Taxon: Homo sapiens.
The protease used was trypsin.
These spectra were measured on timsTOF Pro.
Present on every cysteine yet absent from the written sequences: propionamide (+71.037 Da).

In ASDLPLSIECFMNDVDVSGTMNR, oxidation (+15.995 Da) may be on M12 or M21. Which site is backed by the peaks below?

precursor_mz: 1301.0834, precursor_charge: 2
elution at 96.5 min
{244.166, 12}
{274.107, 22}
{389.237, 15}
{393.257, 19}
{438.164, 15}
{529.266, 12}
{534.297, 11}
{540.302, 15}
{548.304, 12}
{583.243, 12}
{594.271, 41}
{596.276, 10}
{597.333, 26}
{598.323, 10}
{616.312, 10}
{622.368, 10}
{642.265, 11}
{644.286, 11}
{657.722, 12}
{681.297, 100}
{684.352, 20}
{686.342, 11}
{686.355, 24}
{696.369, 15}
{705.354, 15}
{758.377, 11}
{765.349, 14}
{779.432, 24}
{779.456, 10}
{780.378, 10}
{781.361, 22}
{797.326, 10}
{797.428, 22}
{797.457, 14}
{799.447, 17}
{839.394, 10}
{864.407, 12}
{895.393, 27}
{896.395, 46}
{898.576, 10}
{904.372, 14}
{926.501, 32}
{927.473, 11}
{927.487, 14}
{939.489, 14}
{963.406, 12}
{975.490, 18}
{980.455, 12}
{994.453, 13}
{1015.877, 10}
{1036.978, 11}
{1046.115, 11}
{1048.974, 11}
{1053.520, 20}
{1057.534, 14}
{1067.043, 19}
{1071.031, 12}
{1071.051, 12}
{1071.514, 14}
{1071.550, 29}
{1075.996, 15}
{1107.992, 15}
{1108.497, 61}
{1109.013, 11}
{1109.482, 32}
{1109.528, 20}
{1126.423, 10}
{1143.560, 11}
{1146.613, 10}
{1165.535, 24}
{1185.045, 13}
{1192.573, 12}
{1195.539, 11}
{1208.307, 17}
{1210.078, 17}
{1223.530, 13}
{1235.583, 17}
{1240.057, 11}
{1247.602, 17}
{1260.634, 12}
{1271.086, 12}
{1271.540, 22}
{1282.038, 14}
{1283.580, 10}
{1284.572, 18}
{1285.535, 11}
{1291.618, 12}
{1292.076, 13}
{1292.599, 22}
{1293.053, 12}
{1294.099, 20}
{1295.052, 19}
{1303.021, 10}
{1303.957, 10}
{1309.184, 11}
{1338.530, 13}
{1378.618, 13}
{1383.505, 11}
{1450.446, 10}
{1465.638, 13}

The modification resides on M21; written in full, ASDLPLSIECFMNDVDVSGTM(ox)NR. Supporting ion data: y(5) at 594.271, y(6) at 681.297 and y(10) at 1109.482. Fit: M21, not M12.

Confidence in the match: 99%
Annotated peaks: [(681.297, "y(6)"), (594.271, "y(5)"), (926.501, "b(9)"), (1109.482, "y(10)"), (895.393, "y(8)"), (597.333, "b(6)"), (779.432, "b(8)-H2O"), (274.107, "b(3)"), (797.428, "b(8)"), (684.352, "b(7)"), (1247.602, "b(11)"), (1075.996, "y(19)-CH4SO++"), (1107.992, "y(19)++"), (540.302, "int PLSIE"), (1378.618, "b(12)"), (1223.530, "y(11)"), (1292.076, "prec-H2O++"), (994.453, "y(9)"), (780.378, "y(7)")]